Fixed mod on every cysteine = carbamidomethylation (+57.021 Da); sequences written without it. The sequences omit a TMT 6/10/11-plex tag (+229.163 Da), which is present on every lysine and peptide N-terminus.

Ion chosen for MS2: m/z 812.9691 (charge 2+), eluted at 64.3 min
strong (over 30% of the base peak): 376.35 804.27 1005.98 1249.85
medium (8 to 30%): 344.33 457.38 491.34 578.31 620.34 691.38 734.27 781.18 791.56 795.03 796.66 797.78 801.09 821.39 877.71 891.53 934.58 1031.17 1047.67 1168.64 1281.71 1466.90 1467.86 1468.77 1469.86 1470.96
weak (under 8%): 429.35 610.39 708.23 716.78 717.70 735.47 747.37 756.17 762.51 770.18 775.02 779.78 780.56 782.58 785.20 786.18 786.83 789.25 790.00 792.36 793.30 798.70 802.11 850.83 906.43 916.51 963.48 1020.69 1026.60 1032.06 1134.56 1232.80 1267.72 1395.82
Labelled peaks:
376.35 → y1 +K
491.34 → y2 +D
578.31 → y3 +S
691.38 → y4 +L
891.53 → y6 +SI
1005.98 → y7 +N
1168.64 → y8 +Y
1281.71 → y9 +L
344.33 → b1 +N
457.38 → b2 +L
620.34 → b3 +Y
734.27 → b4 +N
821.39 → b5 +S
934.58 → b6 +I
1047.67 → b7 +L
1134.56 → b8 +S
1249.85 → b9 +D
916.51 → b6-18
1232.80 → b9-17
429.35 → a2
906.43 → a6
735.47 → b4 iso1
Candidate: NLYNSILSDK (0.99)
Mods: only the fixed ones; Chemical formula: C67[13C]8H123N15[15N]2O22; Mass error: -0.1 ppm; Explained intensity: 50%; Protein: Nipped-B-like protein (Nipbl, Q6KCD5); Position in protein: 2208-2217; Organism: Mus musculus

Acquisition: Organism of origin: Mus musculus. Experimental condition: material: liver; strain: Collaborative Cross inbred strains (mixed); mixed: 10 Collaborative Cross mice of both sexes plus pooled reference channel. Proteolysis was carried out with trypsin. How were the spectra acquired? On Orbitrap Fusion Lumos, using CID. Fragment m/z values are accurate only to about 0.5.